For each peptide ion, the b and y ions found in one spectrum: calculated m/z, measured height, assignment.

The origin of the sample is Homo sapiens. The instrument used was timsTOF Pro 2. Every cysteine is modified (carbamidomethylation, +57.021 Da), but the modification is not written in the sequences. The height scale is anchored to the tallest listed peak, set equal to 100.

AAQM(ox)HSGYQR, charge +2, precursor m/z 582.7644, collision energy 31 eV
Masse 523.262 Int. 59 (y4)
Masse 610.294 Int. 85 (y5)
Masse 747.353 Int. 100 (y6)
Masse 894.389 Int. 88 (y7)
Masse 1022.447 Int. 55 (y8)

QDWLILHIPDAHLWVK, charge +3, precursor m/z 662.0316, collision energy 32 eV
Masse 430.172 Int. 38 (b3)
Masse 432.261 Int. 6 (y3)
Masse 483.264 Int. 90 (y8(2+))
Masse 543.256 Int. 32 (b4)
Masse 545.345 Int. 60 (y4)
Masse 608.335 Int. 100 (y10(2+))
Masse 656.340 Int. 81 (b5)
Masse 664.877 Int. 58 (y11(2+))
Masse 721.419 Int. 98 (y12(2+))
Masse 753.441 Int. 41 (y6)
Masse 777.961 Int. 59 (y13(2+))
Masse 871.001 Int. 65 (y14(2+))
Masse 906.483 Int. 48 (b7)
Masse 919.491 Int. 86 (b15(2+))
Masse 965.520 Int. 57 (y8)
Masse 1078.604 Int. 53 (y9)

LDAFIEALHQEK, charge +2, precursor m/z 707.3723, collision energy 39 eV
Masse 300.155 Int. 70 (b3)
Masse 447.224 Int. 62 (b4)
Masse 541.273 Int. 41 (y4)
Masse 560.308 Int. 38 (b5)
Masse 654.357 Int. 60 (y5)
Masse 689.350 Int. 55 (b6)
Masse 725.394 Int. 38 (y6)
Masse 760.388 Int. 38 (b7)
Masse 854.437 Int. 71 (y7)
Masse 967.521 Int. 100 (y8)
Masse 1010.531 Int. 36 (b9)
Masse 1114.589 Int. 47 (y9)
Masse 1300.653 Int. 25 (y11)

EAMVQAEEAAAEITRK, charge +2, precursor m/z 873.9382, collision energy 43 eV
Masse 332.127 Int. 41 (b3)
Masse 431.196 Int. 100 (b4)
Masse 559.254 Int. 27 (b5)
Masse 630.292 Int. 41 (b6)
Masse 646.388 Int. 43 (y5)
Masse 717.425 Int. 38 (y6)
Masse 759.334 Int. 41 (b7)
Masse 788.462 Int. 82 (y7)
Masse 859.500 Int. 25 (y8)
Masse 959.414 Int. 56 (b9)
Masse 988.542 Int. 33 (y9)
Masse 1030.451 Int. 26 (b10)
Masse 1117.585 Int. 49 (y10)
Masse 1188.622 Int. 82 (y11)
Masse 1230.531 Int. 37 (b12)
Masse 1316.680 Int. 29 (y12)

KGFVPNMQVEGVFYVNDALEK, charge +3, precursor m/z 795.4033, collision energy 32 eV
Masse 276.155 Int. 28 (y2)
Masse 333.192 Int. 20 (b3)
Masse 387.702 Int. 31 (b7(2+))
Masse 389.239 Int. 21 (y3)
Masse 432.261 Int. 33 (b4)
Masse 451.731 Int. 34 (b8(2+))
Masse 460.277 Int. 13 (y4)
Masse 476.243 Int. 14 (y8(2+))
Masse 501.266 Int. 37 (b9(2+))
Masse 549.777 Int. 34 (y9(2+))
Masse 565.787 Int. 32 (b10(2+))
Masse 575.304 Int. 14 (y5)
Masse 594.298 Int. 57 (b11(2+))
Masse 643.356 Int. 27 (b6)
Masse 643.832 Int. 100 (b12(2+))
Masse 689.346 Int. 39 (y6)
Masse 692.343 Int. 28 (y12(2+))
Masse 717.366 Int. 32 (b13(2+))
Masse 741.877 Int. 26 (y13(2+))
Masse 788.415 Int. 49 (y7)
Masse 798.898 Int. 39 (b14(2+))
Masse 805.907 Int. 42 (y14(2+))
Masse 848.432 Int. 8 (b15(2+))
Masse 902.455 Int. 19 (b8)
Masse 951.478 Int. 13 (y8)
Masse 1001.524 Int. 16 (b9)
Masse 1098.547 Int. 22 (y9)
Masse 1119.549 Int. 26 (b20(2+))
Masse 1130.566 Int. 12 (b10)
Masse 1187.588 Int. 23 (b11)
Masse 1197.615 Int. 21 (y10)
Masse 1254.636 Int. 20 (y11)
Masse 1286.656 Int. 3 (b12)
Masse 1383.679 Int. 11 (y12)
Masse 1433.725 Int. 22 (b13)
Masse 1482.747 Int. 13 (y13)

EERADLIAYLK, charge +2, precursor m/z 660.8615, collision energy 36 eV
Masse 423.260 Int. 54 (y3)
Masse 494.297 Int. 99 (y4)
Masse 601.258 Int. 36 (b5)
Masse 714.342 Int. 72 (b6)
Masse 827.426 Int. 100 (b7)
Masse 898.463 Int. 66 (b8)
Masse 1061.526 Int. 89 (b9)
Masse 1174.610 Int. 54 (b10)

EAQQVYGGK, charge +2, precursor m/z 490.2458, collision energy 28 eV
Masse 261.156 Int. 95 (y3)
Masse 424.219 Int. 89 (y4)
Masse 523.287 Int. 100 (y5)
Masse 651.346 Int. 89 (y6)
Masse 779.405 Int. 66 (y7)

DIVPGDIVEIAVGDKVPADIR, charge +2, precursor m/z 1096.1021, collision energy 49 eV
Masse 288.203 Int. 86 (y2)
Masse 328.187 Int. 79 (b3)
Masse 482.261 Int. 80 (b5)
Masse 571.320 Int. 74 (y5)
Masse 597.288 Int. 48 (b6)
Masse 710.372 Int. 78 (b7)
Masse 798.483 Int. 40 (y7)
Masse 938.483 Int. 86 (b9)
Masse 970.532 Int. 48 (y9)
Masse 1051.567 Int. 100 (b10)
Masse 1069.600 Int. 81 (y10)
Masse 1122.604 Int. 58 (b11)
Masse 1140.637 Int. 56 (y11)
Masse 1221.672 Int. 52 (b12)
Masse 1253.721 Int. 41 (y12)
Masse 1382.764 Int. 51 (y13)
Masse 1620.884 Int. 8 (b16)

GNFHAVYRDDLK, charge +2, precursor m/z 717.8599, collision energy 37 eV
Masse 260.197 Int. 57 (y2)
Masse 375.224 Int. 34 (y3)
Masse 456.199 Int. 96 (b4)
Masse 490.251 Int. 46 (y4)
Masse 527.236 Int. 100 (b5)
Masse 626.305 Int. 54 (b6)
Masse 646.352 Int. 16 (y5)
Masse 789.368 Int. 12 (b7)
Masse 809.415 Int. 38 (y6)
Masse 908.484 Int. 60 (y7)
Masse 945.469 Int. 26 (b8)
Masse 979.521 Int. 42 (y8)
Masse 1060.496 Int. 9 (b9)
Masse 1116.580 Int. 18 (y9)
Masse 1175.523 Int. 35 (b10)
Masse 1263.648 Int. 16 (y10)
Masse 1288.607 Int. 55 (b11)

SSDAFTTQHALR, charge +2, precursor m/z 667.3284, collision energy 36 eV
Masse 288.203 Int. 58 (y2)
Masse 496.299 Int. 48 (y4)
Masse 508.204 Int. 93 (b5)
Masse 609.251 Int. 56 (b6)
Masse 624.358 Int. 100 (y5)
Masse 725.405 Int. 41 (y6)
Masse 826.453 Int. 57 (y7)
Masse 973.521 Int. 30 (y8)

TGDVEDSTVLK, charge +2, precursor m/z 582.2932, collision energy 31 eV
Masse 274.103 Int. 66 (b3)
Masse 373.172 Int. 53 (b4)
Masse 547.345 Int. 70 (y5)
Masse 617.241 Int. 45 (b6)
Masse 662.372 Int. 94 (y6)
Masse 791.415 Int. 99 (y7)
Masse 890.483 Int. 100 (y8)
Masse 1005.510 Int. 51 (y9)
Masse 1062.531 Int. 57 (y10)

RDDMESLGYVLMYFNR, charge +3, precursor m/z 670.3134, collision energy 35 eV
Masse 436.230 Int. 63 (y3)
Masse 518.203 Int. 48 (b4)
Masse 599.294 Int. 80 (y4)
Masse 647.245 Int. 61 (b5)
Masse 730.334 Int. 100 (y5)
Masse 734.277 Int. 34 (b6)
Masse 843.418 Int. 60 (y6)
Masse 847.361 Int. 28 (b7)
Masse 904.383 Int. 92 (b8)
Masse 942.487 Int. 37 (y7)
Masse 1067.446 Int. 60 (b9)
Masse 1162.571 Int. 23 (y9)
Masse 1166.515 Int. 47 (b10)